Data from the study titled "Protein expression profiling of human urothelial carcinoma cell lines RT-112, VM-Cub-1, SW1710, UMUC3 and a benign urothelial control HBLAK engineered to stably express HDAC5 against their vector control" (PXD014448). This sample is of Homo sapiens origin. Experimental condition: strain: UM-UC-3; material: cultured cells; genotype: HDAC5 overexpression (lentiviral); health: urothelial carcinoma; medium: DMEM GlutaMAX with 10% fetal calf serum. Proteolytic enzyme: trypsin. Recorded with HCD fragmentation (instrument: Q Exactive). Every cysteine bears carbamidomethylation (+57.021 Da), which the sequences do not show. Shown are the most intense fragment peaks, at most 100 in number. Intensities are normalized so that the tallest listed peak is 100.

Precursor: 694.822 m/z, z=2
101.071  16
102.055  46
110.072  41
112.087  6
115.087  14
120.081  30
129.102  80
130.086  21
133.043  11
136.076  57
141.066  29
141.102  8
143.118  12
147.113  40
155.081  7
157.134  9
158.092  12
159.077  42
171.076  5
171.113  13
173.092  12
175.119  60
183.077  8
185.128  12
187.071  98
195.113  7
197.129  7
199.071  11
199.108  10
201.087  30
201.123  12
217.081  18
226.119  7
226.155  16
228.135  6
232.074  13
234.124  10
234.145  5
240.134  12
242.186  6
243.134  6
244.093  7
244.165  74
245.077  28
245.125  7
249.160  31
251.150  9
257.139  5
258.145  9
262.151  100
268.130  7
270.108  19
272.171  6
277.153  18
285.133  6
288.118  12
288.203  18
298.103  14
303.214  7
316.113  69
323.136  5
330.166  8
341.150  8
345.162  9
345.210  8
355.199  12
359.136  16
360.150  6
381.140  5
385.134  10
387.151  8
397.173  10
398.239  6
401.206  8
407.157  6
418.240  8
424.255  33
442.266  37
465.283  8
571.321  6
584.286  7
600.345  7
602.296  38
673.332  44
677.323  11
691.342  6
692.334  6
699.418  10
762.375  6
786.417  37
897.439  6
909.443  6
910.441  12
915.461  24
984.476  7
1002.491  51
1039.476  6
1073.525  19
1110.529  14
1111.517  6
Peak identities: 102.055 (immonium E) | 129.102 (y1-H2O) | 130.086 (y1-NH3) | 133.043 (immonium C(cam)) | 147.113 (y1) | 159.077 (a2) | 187.071 (b2) | 226.155 (y2-H2O) | 244.165 (y2) | 288.118 (a3) | 298.103 (b3-H2O) | 316.113 (b3) | 330.166 (int(SEL)) | 345.210 (y3) | 359.136 (int(CPT)) | 387.151 (b4) | 401.206 (int(ASEL)) | 424.255 (y4-H2O) | 442.266 (y4) | 584.286 (y5-H2O) | 602.296 (y5) | 673.332 (y6) | 786.417 (y7) | 915.461 (y8) | 984.476 (y9-H2O) | 1002.491 (y9) | 1073.525 (y10)
First choice: ADEASELACPTPK
Chance of being right: 99%
Monoisotopic mass: 1387.6289 Da; Intensity explained: 47%; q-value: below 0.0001; Protein: Fatty acid synthase (FASN, P49327); Location: 2194-2206; Taxon: Homo sapiens; Order taken from the database: A1-D2